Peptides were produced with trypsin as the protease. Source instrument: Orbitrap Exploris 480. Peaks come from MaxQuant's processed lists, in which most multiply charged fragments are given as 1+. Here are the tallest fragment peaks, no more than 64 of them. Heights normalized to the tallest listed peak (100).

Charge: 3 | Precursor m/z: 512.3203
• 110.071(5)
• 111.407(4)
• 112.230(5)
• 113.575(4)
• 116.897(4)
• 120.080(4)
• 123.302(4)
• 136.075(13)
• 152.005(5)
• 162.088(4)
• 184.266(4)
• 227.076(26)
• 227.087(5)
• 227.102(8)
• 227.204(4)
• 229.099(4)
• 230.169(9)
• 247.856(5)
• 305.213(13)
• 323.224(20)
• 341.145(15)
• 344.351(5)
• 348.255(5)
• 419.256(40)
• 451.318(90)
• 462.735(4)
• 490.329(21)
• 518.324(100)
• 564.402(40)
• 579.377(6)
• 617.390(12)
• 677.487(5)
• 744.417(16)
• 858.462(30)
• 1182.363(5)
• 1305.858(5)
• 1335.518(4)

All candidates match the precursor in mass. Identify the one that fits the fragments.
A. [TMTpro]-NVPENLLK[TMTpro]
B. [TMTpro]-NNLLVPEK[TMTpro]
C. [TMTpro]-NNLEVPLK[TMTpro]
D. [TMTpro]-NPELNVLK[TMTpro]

A

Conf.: confident
Ions assigned: b2 = 518.32; y1 = 451.32; b1 = 419.26; y2 = 564.40; b5 = 858.46; a2 = 490.33; b4 = 744.42; int. PEN = 341.15; intact tag = 305.21; int. PE = 227.10; y3 = 677.49